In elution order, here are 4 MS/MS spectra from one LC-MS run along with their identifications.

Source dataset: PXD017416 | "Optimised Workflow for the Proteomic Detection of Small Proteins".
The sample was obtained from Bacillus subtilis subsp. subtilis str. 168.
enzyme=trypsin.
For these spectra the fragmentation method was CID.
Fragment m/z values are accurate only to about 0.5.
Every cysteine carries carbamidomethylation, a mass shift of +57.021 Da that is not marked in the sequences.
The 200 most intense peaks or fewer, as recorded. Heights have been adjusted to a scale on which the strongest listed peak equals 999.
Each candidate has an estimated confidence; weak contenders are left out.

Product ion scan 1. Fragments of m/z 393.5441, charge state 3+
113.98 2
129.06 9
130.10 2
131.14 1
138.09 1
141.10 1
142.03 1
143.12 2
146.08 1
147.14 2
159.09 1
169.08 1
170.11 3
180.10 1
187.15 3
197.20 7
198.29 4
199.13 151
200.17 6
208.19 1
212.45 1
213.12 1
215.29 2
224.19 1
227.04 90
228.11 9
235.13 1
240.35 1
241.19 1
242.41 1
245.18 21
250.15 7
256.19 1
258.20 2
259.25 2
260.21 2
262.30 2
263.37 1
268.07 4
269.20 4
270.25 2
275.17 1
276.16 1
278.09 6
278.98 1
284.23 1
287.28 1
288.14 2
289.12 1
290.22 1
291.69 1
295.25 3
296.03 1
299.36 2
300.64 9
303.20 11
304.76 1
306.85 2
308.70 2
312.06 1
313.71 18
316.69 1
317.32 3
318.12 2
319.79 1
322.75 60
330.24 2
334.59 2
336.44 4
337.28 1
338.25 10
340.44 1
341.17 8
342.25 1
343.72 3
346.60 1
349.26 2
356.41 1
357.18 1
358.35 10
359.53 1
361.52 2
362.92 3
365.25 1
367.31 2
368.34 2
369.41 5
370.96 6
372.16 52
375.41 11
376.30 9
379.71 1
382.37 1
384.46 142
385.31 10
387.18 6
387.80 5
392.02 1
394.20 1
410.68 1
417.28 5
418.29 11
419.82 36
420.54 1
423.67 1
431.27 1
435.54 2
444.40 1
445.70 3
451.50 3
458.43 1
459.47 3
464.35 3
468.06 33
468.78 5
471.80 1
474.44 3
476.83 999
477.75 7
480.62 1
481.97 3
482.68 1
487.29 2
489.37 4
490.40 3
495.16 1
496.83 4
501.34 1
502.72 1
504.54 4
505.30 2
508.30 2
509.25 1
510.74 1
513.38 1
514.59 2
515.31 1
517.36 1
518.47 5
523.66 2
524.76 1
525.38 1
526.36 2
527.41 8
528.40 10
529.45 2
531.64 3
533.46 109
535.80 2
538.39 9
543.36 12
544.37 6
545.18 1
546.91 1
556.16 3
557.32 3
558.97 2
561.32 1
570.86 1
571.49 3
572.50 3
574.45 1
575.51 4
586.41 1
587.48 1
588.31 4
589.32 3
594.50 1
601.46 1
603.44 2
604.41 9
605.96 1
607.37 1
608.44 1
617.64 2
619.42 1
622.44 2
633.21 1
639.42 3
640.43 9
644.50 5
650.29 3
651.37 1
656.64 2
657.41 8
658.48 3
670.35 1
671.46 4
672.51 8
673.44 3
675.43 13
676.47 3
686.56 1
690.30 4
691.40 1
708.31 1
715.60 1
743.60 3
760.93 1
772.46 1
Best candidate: LINYADGEKR, secure
Marked peaks:
* 245.18 = y4++
* 419.82 = y7++
* 476.83 = y8++
* 533.46 = y9++
* 227.04 = b2
* 199.13 = a2

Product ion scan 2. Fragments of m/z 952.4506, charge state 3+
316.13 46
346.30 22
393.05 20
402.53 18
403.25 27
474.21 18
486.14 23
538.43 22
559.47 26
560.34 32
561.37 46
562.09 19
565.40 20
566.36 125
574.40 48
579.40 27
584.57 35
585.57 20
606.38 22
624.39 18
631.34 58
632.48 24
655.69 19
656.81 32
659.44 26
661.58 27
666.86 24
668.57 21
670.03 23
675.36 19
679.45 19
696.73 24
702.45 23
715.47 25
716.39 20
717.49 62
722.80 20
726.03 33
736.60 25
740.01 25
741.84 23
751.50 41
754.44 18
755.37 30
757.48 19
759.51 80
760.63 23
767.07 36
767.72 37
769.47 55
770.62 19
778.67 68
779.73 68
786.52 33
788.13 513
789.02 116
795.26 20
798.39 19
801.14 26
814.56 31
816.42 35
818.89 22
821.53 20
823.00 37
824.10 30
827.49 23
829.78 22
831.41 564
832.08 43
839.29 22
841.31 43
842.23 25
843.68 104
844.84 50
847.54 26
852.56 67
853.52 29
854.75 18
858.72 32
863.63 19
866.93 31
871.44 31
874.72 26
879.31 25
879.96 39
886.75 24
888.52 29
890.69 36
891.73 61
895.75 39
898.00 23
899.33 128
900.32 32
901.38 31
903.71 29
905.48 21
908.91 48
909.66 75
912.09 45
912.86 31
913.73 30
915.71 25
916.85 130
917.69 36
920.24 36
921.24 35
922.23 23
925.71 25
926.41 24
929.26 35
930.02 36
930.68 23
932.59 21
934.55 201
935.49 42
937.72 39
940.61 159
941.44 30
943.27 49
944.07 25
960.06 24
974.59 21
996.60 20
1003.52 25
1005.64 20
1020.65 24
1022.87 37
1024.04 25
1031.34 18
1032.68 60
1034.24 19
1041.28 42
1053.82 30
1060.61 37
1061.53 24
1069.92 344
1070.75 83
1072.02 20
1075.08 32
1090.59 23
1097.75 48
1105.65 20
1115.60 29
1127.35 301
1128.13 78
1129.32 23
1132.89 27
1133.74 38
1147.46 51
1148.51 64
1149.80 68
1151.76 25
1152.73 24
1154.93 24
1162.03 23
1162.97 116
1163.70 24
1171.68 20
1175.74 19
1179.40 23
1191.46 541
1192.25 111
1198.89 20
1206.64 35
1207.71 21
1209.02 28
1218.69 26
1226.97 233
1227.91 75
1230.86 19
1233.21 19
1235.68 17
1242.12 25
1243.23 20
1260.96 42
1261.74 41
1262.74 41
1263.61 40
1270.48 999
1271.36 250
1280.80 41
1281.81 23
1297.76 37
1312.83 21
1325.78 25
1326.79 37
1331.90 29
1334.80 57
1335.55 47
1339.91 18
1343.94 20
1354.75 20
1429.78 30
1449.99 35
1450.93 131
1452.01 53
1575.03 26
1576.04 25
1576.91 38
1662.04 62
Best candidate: WESAGADGYTIEPCEKDSVGTDIILK at M+1, secure
Marked peaks:
* 702.45 = y6
* 759.51 = y7
* 788.13 = y14++
* 1069.92 = y19++
* 1162.97 = y21++
* 1191.46 = y22++
* 1226.97 = y23++
* 1270.48 = y24++
* 316.13 = b2
* 403.25 = b3
* 843.68 = y15-H2O++
* 1127.35 = y20++ or b21++
* 760.63 = y7 isotope

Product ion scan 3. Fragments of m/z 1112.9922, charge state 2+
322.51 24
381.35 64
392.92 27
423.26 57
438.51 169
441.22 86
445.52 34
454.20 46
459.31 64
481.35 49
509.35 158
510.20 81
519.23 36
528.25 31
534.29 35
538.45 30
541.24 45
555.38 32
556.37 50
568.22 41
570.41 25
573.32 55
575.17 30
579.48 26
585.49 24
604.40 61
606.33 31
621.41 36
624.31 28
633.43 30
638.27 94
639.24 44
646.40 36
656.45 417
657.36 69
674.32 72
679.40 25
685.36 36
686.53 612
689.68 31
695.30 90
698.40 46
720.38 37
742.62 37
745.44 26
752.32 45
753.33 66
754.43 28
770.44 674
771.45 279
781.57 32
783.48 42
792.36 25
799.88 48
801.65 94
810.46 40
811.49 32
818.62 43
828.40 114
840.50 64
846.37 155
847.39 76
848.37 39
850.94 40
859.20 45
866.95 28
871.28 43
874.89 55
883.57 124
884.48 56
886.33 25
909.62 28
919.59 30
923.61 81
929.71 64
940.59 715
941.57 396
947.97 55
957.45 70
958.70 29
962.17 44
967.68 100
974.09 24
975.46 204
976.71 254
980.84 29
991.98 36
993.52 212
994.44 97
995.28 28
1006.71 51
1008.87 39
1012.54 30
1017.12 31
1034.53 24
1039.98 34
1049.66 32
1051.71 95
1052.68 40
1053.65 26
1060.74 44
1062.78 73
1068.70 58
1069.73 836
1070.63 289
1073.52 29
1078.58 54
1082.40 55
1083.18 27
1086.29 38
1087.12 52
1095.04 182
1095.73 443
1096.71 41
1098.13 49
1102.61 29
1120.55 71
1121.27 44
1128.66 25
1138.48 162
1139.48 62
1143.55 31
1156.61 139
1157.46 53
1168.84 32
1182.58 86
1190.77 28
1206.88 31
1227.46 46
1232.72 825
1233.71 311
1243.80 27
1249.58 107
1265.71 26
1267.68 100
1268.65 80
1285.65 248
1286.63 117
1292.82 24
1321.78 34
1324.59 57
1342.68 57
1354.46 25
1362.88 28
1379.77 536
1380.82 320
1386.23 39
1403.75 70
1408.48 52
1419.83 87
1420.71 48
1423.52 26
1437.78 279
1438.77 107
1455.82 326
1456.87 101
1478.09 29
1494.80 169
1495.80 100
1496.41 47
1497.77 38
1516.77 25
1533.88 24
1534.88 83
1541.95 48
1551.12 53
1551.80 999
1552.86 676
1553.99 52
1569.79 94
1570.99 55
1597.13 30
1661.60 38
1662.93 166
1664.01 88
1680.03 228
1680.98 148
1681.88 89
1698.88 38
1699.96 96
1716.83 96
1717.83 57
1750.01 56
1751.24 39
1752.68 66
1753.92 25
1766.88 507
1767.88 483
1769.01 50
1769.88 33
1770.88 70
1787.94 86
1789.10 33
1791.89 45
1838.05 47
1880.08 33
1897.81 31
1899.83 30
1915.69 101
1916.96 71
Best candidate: TGDGGASQGDFYEGINFAGAYK, secure
Marked peaks:
* 381.35 = y3
* 438.51 = y4
* 509.35 = y5
* 656.45 = y6
* 770.44 = y7
* 883.57 = y8
* 940.59 = y9
* 1069.73 = y10
* 1232.72 = y11
* 1379.77 = y12
* 1494.80 = y13
* 1551.80 = y14
* 1680.03 = y15
* 1766.88 = y16
* 976.71 = y19++
* 459.31 = b6
* 674.32 = b8
* 846.37 = b10
* 993.52 = b11
* 1156.61 = b12
* 1285.65 = b13
* 1342.68 = b14
* 1455.82 = b15
* 1569.79 = b16
* 1716.83 = b17
* 1787.94 = b18
* 923.61 = y9-NH3
* 1051.71 = y10-H2O
* 1533.88 = y14-H2O
* 1534.88 = y14-NH3
* 1662.93 = y15-NH3
* 967.68 = y19-H2O++
* 441.22 = b6-H2O
* 528.25 = b7-H2O
* 828.40 = b10-H2O
* 975.46 = b11-H2O
* 1138.48 = b12-H2O
* 1267.68 = b13-H2O
* 1324.59 = b14-H2O
* 1437.78 = b15-H2O
* 1698.88 = b17-H2O
* 1770.88 = b18-NH3
* 646.40 = a8
* 771.45 = y7 isotope
* 847.39 = b10 isotope
* 884.48 = y8 isotope
* 941.57 = y9 isotope
* 994.44 = b11 isotope
* 1070.63 = y10 isotope
* 1157.46 = b12 isotope
* 1233.71 = y11 isotope
* 1286.63 = b13 isotope
* 1380.82 = y12 isotope
* 1438.77 = b15-H2O isotope
* 1456.87 = b15 isotope
* 1495.80 = y13 isotope
* 1552.86 = y14 isotope
* 1664.01 = y15-NH3 isotope
* 1680.98 = y15 isotope
* 1717.83 = b17 isotope
* 1767.88 = y16 isotope
* 1789.10 = b18 isotope

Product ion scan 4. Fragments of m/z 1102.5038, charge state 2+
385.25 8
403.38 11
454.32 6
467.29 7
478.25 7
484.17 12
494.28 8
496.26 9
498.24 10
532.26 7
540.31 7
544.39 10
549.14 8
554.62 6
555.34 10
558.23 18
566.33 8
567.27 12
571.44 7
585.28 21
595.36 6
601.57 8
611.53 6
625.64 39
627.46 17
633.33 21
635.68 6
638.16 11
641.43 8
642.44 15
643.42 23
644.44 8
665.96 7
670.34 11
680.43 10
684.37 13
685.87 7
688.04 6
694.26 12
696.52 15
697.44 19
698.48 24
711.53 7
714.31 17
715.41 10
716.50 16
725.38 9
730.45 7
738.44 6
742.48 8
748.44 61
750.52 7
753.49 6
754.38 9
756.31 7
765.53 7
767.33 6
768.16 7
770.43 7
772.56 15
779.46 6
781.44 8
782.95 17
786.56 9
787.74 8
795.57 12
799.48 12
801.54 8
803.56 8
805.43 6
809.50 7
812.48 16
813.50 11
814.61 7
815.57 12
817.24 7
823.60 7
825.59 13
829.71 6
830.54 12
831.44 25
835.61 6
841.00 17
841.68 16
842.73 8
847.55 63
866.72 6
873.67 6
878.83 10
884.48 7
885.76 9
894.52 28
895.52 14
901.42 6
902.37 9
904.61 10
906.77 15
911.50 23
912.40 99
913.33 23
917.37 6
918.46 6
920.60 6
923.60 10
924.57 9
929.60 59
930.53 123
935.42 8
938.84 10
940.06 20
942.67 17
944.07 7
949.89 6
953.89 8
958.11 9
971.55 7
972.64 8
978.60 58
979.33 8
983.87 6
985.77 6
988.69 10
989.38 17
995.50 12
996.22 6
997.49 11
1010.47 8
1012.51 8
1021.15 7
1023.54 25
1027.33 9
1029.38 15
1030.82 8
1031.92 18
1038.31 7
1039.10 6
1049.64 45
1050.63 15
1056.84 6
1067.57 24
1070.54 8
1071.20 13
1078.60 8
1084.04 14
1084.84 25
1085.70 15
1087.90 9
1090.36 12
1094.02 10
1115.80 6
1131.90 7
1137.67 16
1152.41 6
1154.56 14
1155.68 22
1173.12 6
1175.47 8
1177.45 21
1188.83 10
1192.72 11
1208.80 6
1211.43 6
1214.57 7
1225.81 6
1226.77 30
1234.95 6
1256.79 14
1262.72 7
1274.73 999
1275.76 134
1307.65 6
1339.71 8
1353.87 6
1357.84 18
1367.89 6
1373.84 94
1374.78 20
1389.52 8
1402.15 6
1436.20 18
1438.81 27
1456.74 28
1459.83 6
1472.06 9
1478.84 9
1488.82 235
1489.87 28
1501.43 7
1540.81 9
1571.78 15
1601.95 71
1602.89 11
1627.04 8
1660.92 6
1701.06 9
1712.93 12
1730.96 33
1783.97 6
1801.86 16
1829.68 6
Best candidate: ASEN[+0.9840]AEIDVPQAMVDTELDR, probable
Marked peaks:
* 633.33 = y5
* 748.44 = y6
* 847.55 = y7
* 978.60 = y8
* 1049.64 = y9
* 1274.73 = y11
* 1373.84 = y12
* 1488.82 = y13
* 1601.95 = y14
* 1730.96 = y15
* 1023.54 = y18++
* 831.44 = b8
* 930.53 = b9
* 1155.68 = b11
* 1226.77 = b12
* 1456.74 = b14
* 585.28 = b6-H2O
* 698.48 = b7-H2O
* 912.40 = b9-H2O
* 1438.81 = b14-H2O
* 913.33 = b9-H2O isotope
* 1050.63 = y9 isotope
* 1275.76 = y11 isotope
* 1374.78 = y12 isotope
* 1489.87 = y13 isotope
* 1602.89 = y14 isotope